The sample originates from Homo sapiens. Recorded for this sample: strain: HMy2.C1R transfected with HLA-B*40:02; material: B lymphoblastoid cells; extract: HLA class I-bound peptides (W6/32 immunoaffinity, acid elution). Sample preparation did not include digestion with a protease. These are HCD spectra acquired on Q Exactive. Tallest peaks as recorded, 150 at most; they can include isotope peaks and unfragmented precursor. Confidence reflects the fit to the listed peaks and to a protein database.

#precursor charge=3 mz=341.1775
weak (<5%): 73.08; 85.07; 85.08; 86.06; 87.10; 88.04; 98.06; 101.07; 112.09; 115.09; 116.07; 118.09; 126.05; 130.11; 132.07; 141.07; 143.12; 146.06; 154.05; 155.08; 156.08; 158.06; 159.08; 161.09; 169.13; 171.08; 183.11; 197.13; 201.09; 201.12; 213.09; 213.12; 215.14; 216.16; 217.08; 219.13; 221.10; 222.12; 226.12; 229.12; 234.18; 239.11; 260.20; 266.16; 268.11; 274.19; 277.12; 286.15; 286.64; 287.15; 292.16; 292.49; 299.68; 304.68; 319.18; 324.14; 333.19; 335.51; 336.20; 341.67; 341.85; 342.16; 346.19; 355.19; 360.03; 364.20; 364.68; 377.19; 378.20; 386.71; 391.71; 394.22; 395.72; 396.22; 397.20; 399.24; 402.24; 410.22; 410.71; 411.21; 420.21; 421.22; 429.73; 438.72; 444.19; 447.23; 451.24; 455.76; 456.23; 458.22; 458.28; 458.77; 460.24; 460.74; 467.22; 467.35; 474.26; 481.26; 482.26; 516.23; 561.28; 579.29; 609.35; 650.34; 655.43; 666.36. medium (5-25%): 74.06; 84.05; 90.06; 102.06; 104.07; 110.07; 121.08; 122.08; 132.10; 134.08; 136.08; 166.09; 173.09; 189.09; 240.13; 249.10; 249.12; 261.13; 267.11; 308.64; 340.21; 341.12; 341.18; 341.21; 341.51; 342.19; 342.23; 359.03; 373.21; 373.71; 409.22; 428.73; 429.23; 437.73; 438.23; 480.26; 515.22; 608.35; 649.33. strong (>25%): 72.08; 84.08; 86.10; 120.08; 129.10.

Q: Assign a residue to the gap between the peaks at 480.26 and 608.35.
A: The spacing comes out at 128.09. That corresponds to lysine (K), residue mass 128.09.

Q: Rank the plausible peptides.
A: FEHKASRF - 0.99

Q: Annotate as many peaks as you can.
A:
166.09  y(1)
409.22  y(3)
480.26  y(4)
608.35  y(5)
304.68  y(5)^2
373.21  y(6)^2
437.73  y(7)^2
292.16  y(7)^3
277.12  b(2)
428.73  b(7)^2
420.21  b(7)-NH3^2
249.12  a(2)
335.51  p-NH3^3
341.18  p^3
84.05  E-H2O immonium
84.08  K-NH3 immonium
102.06  E immonium
110.07  H immonium
112.09  R-NH3 immonium
120.08  F immonium
85.08  K-NH3 immonium isotope
121.08  F immonium isotope
292.49  y(7)^3 isotope
341.51  p^3 isotope
341.85  p^3 2nd isotope
373.71  y(6)^2 isotope
410.22  y(3) isotope
429.23  b(7)^2 isotope
429.73  b(7)^2 2nd isotope
438.23  y(7)^2 isotope
481.26  y(4) isotope
482.26  y(4) 2nd isotope
609.35  y(5) isotope